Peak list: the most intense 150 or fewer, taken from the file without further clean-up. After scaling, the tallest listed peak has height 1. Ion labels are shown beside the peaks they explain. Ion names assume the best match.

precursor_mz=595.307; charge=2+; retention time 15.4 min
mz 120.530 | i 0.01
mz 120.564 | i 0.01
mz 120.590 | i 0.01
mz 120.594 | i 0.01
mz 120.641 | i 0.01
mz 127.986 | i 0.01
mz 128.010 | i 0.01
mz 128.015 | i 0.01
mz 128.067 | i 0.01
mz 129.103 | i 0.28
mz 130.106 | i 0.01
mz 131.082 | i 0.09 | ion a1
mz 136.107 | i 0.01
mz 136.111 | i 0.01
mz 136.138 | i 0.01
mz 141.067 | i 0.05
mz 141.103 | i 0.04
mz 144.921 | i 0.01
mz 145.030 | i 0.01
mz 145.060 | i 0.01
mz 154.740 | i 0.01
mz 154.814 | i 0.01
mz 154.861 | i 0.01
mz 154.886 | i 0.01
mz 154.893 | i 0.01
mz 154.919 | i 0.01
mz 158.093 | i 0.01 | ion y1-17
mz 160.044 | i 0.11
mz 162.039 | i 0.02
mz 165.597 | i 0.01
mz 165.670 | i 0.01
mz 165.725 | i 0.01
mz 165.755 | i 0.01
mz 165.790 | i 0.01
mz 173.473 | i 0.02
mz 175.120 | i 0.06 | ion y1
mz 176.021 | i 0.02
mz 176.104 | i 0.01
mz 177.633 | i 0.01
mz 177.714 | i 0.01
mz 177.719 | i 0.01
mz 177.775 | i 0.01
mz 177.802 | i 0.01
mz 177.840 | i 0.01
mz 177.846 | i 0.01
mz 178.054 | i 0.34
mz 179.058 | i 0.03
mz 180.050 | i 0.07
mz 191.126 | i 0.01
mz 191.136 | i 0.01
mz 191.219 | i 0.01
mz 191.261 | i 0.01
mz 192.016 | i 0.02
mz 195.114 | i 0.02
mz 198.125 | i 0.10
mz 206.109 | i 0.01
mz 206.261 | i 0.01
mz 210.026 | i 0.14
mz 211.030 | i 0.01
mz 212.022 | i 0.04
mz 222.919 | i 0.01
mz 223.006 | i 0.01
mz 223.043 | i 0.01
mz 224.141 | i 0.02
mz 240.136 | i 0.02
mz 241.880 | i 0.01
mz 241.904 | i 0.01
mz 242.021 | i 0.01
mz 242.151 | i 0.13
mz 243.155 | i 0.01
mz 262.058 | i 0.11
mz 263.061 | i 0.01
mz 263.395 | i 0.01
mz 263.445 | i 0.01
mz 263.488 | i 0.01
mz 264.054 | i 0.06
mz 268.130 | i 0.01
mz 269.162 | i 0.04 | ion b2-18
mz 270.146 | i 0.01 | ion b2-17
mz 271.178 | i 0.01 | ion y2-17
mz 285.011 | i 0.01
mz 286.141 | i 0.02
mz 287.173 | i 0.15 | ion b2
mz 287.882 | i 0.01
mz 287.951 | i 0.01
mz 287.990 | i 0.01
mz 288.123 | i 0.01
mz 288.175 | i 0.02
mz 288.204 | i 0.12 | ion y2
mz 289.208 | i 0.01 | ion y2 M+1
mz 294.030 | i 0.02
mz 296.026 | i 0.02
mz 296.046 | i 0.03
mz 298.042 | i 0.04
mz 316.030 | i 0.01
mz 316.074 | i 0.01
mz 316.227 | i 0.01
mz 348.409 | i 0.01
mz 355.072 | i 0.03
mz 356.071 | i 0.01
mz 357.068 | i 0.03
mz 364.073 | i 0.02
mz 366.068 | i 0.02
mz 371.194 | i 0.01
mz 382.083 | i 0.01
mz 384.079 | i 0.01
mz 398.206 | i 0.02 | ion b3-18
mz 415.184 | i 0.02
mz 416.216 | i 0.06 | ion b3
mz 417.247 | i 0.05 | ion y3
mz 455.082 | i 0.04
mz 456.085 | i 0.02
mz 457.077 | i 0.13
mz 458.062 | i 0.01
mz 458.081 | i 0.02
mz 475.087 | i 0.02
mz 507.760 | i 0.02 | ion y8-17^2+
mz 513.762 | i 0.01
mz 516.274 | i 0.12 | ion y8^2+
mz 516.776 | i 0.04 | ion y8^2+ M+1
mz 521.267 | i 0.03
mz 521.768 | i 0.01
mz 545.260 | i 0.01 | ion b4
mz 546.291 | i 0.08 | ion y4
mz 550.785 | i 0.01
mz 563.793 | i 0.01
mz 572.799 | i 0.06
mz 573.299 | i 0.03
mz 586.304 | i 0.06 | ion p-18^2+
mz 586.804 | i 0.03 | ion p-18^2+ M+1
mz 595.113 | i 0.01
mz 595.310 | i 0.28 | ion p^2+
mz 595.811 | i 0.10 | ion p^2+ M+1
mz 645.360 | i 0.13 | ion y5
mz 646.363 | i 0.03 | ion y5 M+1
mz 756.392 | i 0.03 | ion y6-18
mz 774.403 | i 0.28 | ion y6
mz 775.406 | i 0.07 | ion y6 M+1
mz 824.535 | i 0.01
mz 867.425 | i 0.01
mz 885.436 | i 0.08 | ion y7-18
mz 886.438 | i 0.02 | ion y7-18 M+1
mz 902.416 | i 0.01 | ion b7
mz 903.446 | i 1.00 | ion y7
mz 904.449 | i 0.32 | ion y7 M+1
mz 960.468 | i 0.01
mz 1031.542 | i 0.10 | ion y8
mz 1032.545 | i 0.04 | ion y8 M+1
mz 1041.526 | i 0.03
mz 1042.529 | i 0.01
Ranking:
1. (+57.02)-TKEEVEELR	85%
Calculated monoisotopic mass: 1188.5986 Da; Bond coverage: 8 of 8; Stretches of unproven order: none

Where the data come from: Sample from Candidatus Kuenenia stuttgartensis. Sample conditions: run type: fraction series; strain: CSTR1; material: cell extract; extract: size exclusion fraction F3 (0.5 mL); fraction: F3. The protein sample was treated with trypsin for digestion. Mass spectrometer Orbitrap Fusion, fragmentation HCD.